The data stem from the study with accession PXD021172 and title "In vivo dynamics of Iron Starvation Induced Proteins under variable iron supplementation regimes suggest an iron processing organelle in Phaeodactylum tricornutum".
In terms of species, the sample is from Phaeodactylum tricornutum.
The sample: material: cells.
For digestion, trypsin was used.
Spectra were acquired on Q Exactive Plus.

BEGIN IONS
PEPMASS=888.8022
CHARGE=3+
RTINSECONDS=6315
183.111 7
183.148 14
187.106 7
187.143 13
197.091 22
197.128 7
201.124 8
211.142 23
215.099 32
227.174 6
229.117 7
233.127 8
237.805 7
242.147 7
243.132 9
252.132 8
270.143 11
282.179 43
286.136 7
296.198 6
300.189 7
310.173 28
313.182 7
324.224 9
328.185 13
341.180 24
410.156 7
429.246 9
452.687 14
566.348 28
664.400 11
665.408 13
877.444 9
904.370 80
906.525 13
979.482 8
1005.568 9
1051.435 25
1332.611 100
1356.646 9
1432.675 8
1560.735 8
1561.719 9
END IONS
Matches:
  [+42.0106]-ATIPTAAPLLLEVPLAFPGSC[+57.0215]AC[+57.0215]PR (prob. 0.90)
Elemental formula: C120H194N30O34S2
Calculated monoisotopic mass: 2663.3815 Da
Measured neutral mass: 2663.385 Da
Matched peaks: 183.15: IP-CO internal; 187.11: a2; 197.09: b2-H2O; 197.13: VP internal; 201.12: EV-CO internal; 211.14: IP internal; 215.10: b2; 227.17: LL internal; 229.12: EV internal; 243.13: LE internal; 252.13: PTA-H2O internal; 270.14: PTA internal; 282.18: APL internal; 300.19: a3; 310.17: b3-H2O; 324.22: PLL internal; 328.19: b3; 341.18: PTAA internal; 429.25: PLAF internal; 452.69: y8^2+; 566.35: PLLLE internal; 904.37: y8; 1051.44: y9; 1332.61: y12; 1560.74: y14